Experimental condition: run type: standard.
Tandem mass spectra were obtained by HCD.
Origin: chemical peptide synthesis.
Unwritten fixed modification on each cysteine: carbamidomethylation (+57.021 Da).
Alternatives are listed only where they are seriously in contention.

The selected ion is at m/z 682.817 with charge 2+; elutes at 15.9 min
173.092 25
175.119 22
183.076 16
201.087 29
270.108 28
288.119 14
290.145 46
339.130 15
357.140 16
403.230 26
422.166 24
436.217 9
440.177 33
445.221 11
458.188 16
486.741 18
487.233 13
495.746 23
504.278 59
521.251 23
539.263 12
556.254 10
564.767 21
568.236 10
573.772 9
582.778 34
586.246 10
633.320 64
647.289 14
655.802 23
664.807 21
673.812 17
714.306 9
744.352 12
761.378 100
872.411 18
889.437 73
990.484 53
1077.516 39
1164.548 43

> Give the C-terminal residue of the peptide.
Arginine, written R.

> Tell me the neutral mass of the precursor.
Using (m/z − 1.00728) × 2, the mass is 1363.619 Da.

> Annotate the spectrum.
761.378 y(6), 889.437 y(7), 633.320 y(5), 504.278 y(4), 990.484 y(8), 290.145 y(2), 1164.548 y(10), 1077.516 y(9), 582.778 y(10)^2, 201.087 b(2), 270.108 b(3)-18, 403.230 y(3), 173.092 a(2), 495.746 y(8)^2, 175.119 y(1), 872.411 y(7)-17, 486.741 y(8)-18^2, 673.812 parent-18^2, 183.076 b(2)-18, 458.188 b(5)-18, 357.140 b(4)-18, 288.119 b(3), 487.233 y(8)-17^2, 744.352 y(6)-17, 539.263 y(9)^2, 445.221 y(7)^2, 586.246 b(6)-18, 714.306 b(7)-18, 573.772 y(10)-18^2, 436.217 y(7)-18^2

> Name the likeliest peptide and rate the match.
EASSTQQETIDR [very strong, 99%]

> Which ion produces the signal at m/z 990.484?
m/z 990.484 is assigned as y(8), that is, the last 8 residues (TQQETIDR), charge 1+.

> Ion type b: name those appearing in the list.
b2 and b3.